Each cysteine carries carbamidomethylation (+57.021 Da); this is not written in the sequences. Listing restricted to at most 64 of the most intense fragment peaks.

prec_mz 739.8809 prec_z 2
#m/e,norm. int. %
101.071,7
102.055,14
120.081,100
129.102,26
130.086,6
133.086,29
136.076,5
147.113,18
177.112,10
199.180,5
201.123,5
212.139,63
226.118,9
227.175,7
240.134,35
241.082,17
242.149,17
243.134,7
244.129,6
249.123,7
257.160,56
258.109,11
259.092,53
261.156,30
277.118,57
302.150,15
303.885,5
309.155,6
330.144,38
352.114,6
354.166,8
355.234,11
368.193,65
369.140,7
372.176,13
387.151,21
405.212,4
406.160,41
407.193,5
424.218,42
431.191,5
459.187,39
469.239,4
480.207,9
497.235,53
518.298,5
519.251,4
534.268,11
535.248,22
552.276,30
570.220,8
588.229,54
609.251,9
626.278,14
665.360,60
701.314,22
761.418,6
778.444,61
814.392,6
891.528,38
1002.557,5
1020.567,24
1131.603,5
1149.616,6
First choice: [Gln->pyro-Glu]-QAFEEIILQYNK
Certainty: 99%
Other candidates: none
Modified residues: cyclisation to pyroglutamate on the N-terminus; Molecular formula: C69H103N15O21; Calculated monoisotopic mass: 1477.7453 Da; Intensity explained: 70%; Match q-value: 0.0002; Source protein: Autophagy-related protein 16-1 (ATG16L1, Q676U5); Protein positions: 30-41; Observed mass: 1477.747 Da; Residues the ladder does not order: Q1-F3
Interpreted peaks: 101.07 = immonium Q | 102.06 = immonium E | 120.08 = immonium F | 129.10 = y1-H2O | 130.09 = y1-NH3 | 136.08 = immonium Y | 147.11 = y1 | 199.18 = int. II-CO | 227.18 = int. II | 241.08 = int. EE-H2O | 242.15 = int. LQ | 243.13 = int. EI | 244.13 = y2-NH3 | 249.12 = int. FE-CO | 259.09 = int. EE | 261.16 = y2 | 277.12 = int. FE | 302.15 = a3 | 330.14 = b3 | 354.17 = int. EEI-H2O | 355.23 = int. ILQ | 372.18 = int. EEI | 405.21 = int. LQY | 406.16 = int. FEE | 407.19 = y3-NH3 | 424.22 = y3 | 431.19 = a4 | 459.19 = b4 | 518.30 = int. ILQY | 519.25 = int. LQYN | 534.27 = y4-H2O | 535.25 = y4-NH3 | 552.28 = y4 | 570.22 = b5-H2O | 588.23 = b5 | 665.36 = y5 | 701.31 = b6 | 761.42 = y6-NH3 | 778.44 = y6 | 814.39 = b7 | 891.53 = y7 | 1002.56 = y8-H2O | 1020.57 = y8 | 1131.60 = y9-H2O | 1149.62 = y9

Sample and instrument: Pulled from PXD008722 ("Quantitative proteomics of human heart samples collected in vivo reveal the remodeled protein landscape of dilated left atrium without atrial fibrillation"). The sample analysed here came from Homo sapiens. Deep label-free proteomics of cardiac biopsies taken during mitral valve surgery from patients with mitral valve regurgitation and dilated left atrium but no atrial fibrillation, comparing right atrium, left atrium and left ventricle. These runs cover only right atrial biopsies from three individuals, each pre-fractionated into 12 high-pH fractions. Conditions of this sample: material: right atrium biopsy; clinical group: mitral valve regurgitation; fraction: 9. The proteins had been digested by trypsin. Acquisition: HCD on Q Exactive.